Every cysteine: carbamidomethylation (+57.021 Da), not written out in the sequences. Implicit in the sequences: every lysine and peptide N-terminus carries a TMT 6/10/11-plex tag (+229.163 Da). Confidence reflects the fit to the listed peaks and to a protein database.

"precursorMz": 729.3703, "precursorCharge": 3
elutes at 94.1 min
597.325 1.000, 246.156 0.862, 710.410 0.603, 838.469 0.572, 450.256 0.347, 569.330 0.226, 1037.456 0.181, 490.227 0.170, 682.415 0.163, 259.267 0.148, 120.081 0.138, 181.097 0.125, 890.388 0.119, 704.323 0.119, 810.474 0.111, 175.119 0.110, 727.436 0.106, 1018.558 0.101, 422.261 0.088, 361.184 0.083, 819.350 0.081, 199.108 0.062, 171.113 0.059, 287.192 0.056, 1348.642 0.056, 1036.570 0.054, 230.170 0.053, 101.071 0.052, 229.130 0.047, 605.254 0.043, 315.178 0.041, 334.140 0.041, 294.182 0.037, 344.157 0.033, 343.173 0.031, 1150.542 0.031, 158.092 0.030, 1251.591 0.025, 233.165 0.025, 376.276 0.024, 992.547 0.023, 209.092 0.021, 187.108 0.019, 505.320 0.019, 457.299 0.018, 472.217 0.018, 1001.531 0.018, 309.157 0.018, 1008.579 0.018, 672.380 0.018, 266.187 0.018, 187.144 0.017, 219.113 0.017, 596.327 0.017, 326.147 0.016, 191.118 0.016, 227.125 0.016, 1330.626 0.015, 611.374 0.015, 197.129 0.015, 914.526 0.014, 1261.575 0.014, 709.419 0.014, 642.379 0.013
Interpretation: GYFIQPTIFADVDEN[Deamidated]AR [confident]
PTMs: deamidation on N15
Theoretical neutral mass: 2185.0894 Da
Intensity explained: 89%
Cleavages seen: 16 of 16
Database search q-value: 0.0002
From protein: 1-pyrroline-5-carboxylate dehydrogenase (rocA, P39634)
Protein positions: 395-411
Neutral mass: 2185.089 Da
Order not fixed by the main ion series: none
Annotated peaks: 175.119: y1; 246.156: y2; 361.184: y3; 181.097: y3 2+; 490.227: y4; 605.254: y5; 704.323: y6; 819.350: y7; 890.388: y8; 1037.456: y9; 1150.542: y10; 1251.591: y11; 1348.642: y12; 287.192: b1; 450.256: b2; 597.325: b3; 710.410: b4; 838.469: b5; 1036.570: b7; 158.092: y1-NH3; 229.130: y2-NH3; 343.173: y3-H2O; 344.157: y3-NH3; 472.217: y4-H2O; 1330.626: y12-H2O; 1018.558: b7-H2O; 422.261: a2; 569.330: a3; 682.415: a4; 810.474: a5; 1008.579: a7; 171.113: int. PT-CO; 191.118: int. FA-CO; 199.108: int. PT; 219.113: int. FA; 334.140: int. FAD; 101.071: Q immonium; 120.081: F immonium; 230.170: whole tag

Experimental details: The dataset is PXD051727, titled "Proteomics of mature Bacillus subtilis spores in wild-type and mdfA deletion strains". The sample originates from Bacillus subtilis PY79. Sample details: strain: PY79; material: mature spores; extract: high pH reversed-phase peptide fraction; fraction: 3. Proteolysis was carried out with trypsin. Acquisition was done on Orbitrap Fusion.